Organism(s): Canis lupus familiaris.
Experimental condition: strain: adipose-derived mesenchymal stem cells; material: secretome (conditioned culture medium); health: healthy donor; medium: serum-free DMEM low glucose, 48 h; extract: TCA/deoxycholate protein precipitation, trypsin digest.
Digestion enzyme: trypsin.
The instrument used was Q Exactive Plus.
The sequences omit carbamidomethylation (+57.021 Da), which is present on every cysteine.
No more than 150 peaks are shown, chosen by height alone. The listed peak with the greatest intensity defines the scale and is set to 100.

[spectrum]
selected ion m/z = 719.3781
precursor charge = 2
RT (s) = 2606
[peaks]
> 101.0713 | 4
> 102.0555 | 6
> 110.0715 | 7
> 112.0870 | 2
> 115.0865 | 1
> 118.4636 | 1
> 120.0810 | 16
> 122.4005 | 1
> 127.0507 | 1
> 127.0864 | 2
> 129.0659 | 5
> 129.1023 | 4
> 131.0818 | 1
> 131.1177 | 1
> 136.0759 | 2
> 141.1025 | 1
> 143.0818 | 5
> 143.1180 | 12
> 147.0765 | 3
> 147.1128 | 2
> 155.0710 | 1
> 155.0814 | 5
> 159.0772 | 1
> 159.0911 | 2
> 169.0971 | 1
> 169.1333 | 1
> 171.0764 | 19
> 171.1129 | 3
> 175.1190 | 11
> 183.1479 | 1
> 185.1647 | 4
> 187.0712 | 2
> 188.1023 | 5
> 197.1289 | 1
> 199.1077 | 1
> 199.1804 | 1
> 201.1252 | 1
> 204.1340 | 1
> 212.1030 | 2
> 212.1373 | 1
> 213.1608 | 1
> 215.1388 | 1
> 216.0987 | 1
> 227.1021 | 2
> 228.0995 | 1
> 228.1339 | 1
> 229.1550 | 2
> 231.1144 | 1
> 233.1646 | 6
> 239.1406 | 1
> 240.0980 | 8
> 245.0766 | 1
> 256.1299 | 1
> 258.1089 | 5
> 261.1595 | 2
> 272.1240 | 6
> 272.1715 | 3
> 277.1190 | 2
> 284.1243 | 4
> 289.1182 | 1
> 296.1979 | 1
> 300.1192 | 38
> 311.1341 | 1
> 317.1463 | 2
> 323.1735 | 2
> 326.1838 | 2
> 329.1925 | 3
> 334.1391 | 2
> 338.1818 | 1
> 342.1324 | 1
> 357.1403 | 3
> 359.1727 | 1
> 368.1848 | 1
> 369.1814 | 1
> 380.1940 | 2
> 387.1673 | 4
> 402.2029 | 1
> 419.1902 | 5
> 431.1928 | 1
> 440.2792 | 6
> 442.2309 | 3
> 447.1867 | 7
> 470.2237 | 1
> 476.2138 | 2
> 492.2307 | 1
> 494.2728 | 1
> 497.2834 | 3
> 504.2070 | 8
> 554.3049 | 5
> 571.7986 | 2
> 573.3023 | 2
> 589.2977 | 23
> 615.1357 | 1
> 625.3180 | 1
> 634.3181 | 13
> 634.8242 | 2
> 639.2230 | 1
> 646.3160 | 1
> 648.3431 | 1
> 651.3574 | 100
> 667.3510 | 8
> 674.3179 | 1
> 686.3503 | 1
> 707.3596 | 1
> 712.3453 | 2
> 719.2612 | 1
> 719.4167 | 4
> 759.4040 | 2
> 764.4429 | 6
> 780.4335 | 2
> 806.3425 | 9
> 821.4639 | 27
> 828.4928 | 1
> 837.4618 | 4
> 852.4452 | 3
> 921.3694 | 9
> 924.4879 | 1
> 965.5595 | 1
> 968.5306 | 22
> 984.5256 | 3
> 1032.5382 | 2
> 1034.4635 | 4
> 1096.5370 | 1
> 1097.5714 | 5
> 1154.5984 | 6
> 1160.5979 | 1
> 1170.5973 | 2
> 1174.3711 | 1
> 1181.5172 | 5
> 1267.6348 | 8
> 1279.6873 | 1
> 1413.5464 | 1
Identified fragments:
  101.0713 internal AG-28
  102.0555 immonium E
  112.0870 immonium R-17
  120.0810 immonium F
  127.0864 internal PG-28
  129.0659 internal AG
  141.1025 internal PA-28
  143.0818 internal P[Oxidation]G-28
  143.1180 a2
  155.0814 internal PG
  159.0772 internal GE-28
  169.0971 internal PA
  171.0764 internal P[Oxidation]G
  171.1129 b2
  175.1190 y1
  187.0712 internal GE
  272.1715 y2
  277.1190 internal EF
  300.1192 internal P[Oxidation]GE
  323.1735 b4-18
  326.1838 y7(2+)
  329.1925 y3
  334.1391 internal GEF
  380.1940 internal PGPAG
  442.2309 a5
  447.1867 internal P[Oxidation]GEF
  470.2237 b5
  497.2834 y5
  504.2070 internal P[Oxidation]GEFG
  554.3049 y6
  625.3180 y13-18(2+)
  634.3181 y13(2+)
  634.8242 y13(2+)+i
  646.3160 a7
  651.3574 y7
  674.3179 b7
  764.4429 y8
  821.4639 y9
  968.5306 y10
  1097.5714 y11
  1154.5984 y12
  1267.6348 y13
Top candidate: GLP[Oxidation]GEFGLPGPAGPR, moderate
Neutral mass: 1436.742 Da